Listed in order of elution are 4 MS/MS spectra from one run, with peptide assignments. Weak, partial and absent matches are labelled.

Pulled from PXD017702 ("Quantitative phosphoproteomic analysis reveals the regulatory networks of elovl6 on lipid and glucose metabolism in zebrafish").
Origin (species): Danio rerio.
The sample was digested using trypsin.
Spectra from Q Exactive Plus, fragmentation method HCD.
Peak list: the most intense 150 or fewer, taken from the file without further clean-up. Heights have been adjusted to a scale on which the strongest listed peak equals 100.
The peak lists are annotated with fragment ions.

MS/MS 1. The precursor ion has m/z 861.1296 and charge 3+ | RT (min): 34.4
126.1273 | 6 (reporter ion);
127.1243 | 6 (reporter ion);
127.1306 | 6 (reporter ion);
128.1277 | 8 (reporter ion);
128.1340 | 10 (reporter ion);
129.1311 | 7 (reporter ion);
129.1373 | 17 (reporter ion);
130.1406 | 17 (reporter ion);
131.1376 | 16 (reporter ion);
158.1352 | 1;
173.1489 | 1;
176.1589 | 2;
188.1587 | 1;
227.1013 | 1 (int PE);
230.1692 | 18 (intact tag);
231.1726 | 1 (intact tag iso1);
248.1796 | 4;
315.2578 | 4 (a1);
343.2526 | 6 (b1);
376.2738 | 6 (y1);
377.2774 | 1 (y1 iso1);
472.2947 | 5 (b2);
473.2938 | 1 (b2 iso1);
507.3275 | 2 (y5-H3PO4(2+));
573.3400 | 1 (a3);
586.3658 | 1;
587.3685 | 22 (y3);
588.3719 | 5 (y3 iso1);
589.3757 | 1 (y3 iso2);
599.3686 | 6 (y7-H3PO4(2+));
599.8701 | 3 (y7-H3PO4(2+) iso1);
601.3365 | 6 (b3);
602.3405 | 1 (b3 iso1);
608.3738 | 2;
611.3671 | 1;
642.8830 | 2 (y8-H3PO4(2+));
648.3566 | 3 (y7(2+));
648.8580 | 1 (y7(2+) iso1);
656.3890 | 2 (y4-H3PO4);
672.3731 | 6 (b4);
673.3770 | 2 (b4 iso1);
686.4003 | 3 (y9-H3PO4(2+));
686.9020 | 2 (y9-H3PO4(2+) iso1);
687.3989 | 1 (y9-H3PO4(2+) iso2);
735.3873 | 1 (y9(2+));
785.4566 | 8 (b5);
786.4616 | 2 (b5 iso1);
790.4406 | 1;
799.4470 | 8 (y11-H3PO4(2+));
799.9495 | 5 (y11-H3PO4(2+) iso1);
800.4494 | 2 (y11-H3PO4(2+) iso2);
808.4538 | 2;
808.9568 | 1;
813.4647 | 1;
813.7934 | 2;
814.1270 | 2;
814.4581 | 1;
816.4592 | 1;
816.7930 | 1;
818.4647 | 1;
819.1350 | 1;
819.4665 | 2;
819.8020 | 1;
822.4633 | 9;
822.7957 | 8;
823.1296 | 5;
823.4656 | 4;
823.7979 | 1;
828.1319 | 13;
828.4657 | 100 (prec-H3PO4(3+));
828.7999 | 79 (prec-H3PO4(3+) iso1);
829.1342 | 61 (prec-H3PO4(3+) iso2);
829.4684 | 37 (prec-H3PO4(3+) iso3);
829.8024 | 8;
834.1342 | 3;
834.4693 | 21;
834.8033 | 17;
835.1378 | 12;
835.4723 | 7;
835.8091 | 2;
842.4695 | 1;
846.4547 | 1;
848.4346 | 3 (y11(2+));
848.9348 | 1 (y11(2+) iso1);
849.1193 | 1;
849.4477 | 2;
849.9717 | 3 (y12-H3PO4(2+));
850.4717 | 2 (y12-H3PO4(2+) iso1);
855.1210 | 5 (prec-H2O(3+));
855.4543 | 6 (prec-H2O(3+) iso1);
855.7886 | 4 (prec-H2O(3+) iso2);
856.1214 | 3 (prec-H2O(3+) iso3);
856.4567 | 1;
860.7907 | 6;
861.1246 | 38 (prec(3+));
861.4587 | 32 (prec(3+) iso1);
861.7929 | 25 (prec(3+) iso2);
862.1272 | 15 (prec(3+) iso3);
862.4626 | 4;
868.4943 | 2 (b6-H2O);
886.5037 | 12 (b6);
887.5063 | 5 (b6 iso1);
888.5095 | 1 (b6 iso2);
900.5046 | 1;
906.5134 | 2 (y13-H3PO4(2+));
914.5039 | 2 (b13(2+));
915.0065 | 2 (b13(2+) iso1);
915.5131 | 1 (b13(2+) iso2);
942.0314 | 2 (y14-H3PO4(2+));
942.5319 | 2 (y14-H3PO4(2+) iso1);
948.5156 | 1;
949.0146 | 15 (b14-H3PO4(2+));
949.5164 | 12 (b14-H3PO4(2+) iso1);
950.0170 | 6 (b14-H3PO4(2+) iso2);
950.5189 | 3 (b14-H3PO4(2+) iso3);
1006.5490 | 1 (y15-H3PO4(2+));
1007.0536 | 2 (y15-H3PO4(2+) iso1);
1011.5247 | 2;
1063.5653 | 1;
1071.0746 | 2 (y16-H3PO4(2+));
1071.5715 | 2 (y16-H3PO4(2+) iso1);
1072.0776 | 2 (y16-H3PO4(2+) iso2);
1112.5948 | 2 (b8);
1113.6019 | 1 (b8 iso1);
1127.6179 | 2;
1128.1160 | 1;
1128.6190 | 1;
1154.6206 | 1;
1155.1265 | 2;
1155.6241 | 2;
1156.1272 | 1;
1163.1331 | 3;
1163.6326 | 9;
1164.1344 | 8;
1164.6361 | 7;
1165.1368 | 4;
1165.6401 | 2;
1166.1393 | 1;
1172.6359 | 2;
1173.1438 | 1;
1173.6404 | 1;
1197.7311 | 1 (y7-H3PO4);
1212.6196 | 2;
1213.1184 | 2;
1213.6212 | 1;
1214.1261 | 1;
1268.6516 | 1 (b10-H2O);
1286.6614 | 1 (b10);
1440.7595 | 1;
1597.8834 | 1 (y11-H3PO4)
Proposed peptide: (+229.16)-IEEALTPESSPSK(+229.16)S(+79.97)PNK(+229.16) [99%]
Modifications: a TMT 6/10/11-plex tag on the N-terminus, a TMT 6/10/11-plex tag on K13, phosphorylation on S14 and a TMT 6/10/11-plex tag on K17
Chemical formula: C101[13C]12H189N23[15N]3O39P
Theoretical neutral mass: 2580.3656 Da
Protein: Adducin 3 (gamma) a (add3a, A0A2R8Q5P5)
Neutral mass: 2580.367 Da

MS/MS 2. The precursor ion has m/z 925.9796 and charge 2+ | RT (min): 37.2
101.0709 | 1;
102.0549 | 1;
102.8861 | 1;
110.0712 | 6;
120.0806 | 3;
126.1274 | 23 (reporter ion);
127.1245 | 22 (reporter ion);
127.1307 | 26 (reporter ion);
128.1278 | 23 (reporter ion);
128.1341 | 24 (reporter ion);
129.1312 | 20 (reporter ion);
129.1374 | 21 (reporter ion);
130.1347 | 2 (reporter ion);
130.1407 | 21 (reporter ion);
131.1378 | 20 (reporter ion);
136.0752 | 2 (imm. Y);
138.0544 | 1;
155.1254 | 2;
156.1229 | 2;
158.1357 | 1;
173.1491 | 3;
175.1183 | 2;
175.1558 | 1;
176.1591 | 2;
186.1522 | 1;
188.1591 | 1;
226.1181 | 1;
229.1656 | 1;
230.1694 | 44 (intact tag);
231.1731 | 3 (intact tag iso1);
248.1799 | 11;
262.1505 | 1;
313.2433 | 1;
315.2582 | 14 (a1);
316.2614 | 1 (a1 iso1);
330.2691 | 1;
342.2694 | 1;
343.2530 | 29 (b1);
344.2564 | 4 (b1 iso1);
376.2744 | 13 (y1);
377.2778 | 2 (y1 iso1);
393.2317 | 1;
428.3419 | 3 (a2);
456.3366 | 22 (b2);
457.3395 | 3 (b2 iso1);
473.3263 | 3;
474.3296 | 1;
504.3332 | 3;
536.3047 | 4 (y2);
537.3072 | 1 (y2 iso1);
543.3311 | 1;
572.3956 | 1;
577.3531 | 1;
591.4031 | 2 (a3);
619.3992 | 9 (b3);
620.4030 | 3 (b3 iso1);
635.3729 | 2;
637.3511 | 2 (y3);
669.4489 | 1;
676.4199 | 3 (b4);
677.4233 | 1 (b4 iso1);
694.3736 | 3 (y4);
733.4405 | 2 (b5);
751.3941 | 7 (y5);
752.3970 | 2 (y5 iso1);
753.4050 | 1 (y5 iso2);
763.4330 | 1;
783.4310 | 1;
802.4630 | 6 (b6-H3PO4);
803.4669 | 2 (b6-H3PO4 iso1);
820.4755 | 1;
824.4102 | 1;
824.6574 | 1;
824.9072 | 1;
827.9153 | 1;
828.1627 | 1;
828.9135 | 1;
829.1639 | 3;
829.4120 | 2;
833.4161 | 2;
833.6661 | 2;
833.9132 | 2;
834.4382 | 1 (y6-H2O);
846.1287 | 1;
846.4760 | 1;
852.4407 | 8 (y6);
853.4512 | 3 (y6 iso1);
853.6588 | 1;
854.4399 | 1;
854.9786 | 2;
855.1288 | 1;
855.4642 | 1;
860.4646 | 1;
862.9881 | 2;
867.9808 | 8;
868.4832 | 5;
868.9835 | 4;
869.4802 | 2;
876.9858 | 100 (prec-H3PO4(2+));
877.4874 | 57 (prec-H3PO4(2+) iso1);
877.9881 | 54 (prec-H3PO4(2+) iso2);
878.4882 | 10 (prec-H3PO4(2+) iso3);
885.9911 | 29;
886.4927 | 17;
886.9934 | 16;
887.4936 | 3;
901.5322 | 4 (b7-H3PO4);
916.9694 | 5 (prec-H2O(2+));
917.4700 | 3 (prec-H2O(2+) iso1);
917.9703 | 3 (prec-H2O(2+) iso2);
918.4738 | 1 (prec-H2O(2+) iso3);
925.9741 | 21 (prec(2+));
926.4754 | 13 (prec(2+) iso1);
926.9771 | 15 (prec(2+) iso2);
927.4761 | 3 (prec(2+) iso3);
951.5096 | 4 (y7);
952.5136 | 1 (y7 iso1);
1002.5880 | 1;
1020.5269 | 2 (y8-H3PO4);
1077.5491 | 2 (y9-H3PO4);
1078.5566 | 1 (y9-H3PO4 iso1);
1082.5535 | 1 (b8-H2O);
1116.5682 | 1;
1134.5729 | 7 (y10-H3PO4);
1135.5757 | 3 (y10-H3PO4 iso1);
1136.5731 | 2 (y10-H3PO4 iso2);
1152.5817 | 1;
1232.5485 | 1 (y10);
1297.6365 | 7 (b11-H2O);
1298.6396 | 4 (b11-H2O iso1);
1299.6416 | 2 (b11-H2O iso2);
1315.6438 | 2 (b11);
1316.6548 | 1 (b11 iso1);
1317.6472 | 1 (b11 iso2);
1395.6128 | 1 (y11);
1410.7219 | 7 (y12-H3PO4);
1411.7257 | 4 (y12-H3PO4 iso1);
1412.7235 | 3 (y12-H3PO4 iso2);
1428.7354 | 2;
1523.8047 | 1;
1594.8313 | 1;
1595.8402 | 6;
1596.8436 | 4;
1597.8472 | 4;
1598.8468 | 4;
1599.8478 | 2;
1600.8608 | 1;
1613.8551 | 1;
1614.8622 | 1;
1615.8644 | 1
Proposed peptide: (+229.16)-IIYGGS(+79.97)VTGGTC(+57.02)K(+229.16) [99%]
Modifications: a TMT 6/10/11-plex tag on the N-terminus, phosphorylation on S6, carbamidomethylation on C12 and a TMT 6/10/11-plex tag on K13
Chemical formula: C72[13C]8H134N17[15N]2O26PS
Theoretical neutral mass: 1849.9415 Da
Protein: Triosephosphate isomerase B (tpi1b, Q90XG0)
Neutral mass: 1849.945 Da

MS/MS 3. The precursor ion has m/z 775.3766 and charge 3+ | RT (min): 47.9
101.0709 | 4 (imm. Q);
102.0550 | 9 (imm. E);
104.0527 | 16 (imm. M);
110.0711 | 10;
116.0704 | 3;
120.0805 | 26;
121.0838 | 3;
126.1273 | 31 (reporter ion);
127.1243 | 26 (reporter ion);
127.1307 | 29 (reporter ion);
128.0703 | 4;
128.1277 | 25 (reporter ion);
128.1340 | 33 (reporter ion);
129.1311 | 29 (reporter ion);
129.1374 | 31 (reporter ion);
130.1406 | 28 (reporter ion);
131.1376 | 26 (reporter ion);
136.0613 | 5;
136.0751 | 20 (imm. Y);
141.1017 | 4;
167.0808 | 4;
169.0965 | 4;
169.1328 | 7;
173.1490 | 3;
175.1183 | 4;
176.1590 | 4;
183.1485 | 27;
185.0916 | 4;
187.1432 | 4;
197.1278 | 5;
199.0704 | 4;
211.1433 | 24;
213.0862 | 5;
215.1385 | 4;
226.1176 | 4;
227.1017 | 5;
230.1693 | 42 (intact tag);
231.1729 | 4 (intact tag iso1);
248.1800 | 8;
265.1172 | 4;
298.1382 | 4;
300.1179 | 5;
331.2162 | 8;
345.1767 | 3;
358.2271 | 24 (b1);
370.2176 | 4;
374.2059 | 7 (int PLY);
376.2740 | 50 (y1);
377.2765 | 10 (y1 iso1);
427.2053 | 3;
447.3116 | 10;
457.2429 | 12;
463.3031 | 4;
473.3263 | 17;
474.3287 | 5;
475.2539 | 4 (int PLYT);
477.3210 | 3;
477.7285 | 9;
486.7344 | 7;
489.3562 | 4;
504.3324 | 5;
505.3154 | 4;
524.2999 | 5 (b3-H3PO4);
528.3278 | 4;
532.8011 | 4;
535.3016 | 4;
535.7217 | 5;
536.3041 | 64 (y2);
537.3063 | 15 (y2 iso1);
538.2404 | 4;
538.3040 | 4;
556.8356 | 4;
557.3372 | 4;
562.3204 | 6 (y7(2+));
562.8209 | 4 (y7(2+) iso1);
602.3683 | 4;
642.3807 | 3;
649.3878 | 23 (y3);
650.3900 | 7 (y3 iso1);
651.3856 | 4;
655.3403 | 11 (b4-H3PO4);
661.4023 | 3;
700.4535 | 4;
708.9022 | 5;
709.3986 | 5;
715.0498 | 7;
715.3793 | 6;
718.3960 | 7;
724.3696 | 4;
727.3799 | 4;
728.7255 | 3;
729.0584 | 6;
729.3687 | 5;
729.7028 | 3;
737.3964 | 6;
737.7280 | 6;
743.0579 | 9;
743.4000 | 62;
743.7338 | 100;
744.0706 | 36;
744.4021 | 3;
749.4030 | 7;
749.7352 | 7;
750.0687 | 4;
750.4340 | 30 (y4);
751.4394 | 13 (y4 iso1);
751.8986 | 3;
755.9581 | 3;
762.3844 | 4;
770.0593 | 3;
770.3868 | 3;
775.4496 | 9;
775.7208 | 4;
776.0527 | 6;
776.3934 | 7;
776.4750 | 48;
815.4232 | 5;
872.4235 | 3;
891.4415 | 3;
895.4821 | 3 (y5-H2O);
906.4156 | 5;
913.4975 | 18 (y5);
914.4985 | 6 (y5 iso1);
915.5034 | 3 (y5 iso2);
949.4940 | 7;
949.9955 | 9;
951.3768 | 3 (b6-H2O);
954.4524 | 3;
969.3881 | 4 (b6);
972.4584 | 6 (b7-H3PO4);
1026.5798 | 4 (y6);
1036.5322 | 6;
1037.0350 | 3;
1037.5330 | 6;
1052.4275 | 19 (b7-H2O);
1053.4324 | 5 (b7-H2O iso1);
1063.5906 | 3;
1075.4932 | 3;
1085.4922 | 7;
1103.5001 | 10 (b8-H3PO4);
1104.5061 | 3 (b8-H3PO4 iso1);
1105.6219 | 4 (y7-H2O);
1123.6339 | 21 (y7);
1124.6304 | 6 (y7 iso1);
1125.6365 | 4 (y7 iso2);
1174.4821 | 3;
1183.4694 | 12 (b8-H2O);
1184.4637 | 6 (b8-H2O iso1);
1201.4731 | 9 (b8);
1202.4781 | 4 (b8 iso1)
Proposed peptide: (+229.16)-QPS(+79.97)MSETMPLYTLC(+57.02)K(+229.16) [85%] or (+229.16)-QPSMS(+79.97)ETMPLYTLC(+57.02)K(+229.16) [10%]
Modifications: a TMT 6/10/11-plex tag on the N-terminus, phosphorylation on S3, carbamidomethylation on C14 and a TMT 6/10/11-plex tag on K15
Chemical formula: C92[13C]8H165N20[15N]2O32PS3
Theoretical neutral mass: 2323.1069 Da
Protein: RNA polymerase II subunit A C-terminal domain phosphatase (ctdp1, Q6DRN5)
Neutral mass: 2323.108 Da

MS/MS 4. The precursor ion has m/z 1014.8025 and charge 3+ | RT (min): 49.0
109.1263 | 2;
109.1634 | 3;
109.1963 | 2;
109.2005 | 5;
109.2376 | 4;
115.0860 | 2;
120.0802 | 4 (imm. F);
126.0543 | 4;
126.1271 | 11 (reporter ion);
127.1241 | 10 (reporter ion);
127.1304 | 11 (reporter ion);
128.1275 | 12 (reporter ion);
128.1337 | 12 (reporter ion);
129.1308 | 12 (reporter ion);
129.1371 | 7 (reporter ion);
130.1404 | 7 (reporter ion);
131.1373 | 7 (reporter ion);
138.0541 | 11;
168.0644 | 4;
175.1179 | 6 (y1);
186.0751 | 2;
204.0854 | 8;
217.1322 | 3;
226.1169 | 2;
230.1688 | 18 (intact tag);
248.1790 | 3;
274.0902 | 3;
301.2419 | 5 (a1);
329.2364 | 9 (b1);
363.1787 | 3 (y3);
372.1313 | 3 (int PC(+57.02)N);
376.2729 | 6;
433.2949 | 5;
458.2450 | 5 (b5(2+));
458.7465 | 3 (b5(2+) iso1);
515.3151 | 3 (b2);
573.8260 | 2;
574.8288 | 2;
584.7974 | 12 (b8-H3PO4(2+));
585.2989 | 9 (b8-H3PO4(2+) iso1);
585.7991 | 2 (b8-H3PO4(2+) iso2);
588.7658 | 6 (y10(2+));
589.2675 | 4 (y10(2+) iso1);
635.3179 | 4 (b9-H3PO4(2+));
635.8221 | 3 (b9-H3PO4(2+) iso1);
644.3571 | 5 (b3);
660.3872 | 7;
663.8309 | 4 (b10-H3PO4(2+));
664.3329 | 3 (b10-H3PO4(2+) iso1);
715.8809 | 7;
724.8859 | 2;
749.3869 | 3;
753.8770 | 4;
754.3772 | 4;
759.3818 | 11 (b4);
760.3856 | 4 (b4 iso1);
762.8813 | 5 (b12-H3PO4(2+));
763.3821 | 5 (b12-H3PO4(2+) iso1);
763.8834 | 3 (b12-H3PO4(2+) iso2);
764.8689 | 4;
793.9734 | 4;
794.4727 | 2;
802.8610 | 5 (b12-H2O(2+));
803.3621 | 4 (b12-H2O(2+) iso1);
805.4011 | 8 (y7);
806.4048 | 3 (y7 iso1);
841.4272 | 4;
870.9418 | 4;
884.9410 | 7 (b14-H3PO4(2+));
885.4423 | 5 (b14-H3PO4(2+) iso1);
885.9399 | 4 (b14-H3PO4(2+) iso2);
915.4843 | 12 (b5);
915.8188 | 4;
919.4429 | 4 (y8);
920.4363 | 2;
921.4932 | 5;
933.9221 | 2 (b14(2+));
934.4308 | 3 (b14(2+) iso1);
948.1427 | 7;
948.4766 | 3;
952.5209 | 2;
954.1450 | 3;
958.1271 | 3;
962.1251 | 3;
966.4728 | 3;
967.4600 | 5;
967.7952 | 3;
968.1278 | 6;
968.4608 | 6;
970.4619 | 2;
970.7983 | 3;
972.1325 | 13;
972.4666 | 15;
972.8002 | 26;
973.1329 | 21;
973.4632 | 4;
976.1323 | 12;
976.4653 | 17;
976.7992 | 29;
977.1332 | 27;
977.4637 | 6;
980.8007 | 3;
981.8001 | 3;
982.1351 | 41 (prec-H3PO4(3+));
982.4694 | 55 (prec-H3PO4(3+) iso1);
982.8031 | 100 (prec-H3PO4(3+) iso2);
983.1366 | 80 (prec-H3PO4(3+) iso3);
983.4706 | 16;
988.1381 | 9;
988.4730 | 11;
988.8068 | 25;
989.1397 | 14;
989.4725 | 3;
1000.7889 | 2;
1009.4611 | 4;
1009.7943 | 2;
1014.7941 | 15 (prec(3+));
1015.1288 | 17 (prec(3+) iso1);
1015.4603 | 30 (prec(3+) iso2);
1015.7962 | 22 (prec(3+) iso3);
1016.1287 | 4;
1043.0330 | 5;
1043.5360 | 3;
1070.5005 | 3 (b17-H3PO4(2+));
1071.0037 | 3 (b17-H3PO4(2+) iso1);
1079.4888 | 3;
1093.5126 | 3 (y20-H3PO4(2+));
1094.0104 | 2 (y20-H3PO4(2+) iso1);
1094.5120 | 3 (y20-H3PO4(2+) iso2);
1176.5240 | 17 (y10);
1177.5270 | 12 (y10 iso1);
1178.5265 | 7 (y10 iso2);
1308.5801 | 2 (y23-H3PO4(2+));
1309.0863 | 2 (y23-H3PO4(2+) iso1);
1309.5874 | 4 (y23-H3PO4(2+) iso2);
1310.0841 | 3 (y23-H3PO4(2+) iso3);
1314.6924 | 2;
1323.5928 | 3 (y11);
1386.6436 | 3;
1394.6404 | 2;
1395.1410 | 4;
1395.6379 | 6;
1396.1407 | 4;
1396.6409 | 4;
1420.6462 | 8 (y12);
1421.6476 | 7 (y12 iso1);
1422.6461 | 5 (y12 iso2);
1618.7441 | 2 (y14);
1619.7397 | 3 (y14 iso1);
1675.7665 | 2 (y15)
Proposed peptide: (+229.16)-VWEDRPSS(+79.97)TGPTPFPC(+57.02)NPLTMGMR [60%] or (+229.16)-VWEDRPS(+79.97)STGPTPFPC(+57.02)NPLTMGMR [35%]
Protein: Nuclear receptor corepressor 2 isoform X1 (ncor2, A0AC58G7M0)
Neutral mass: 3041.386 Da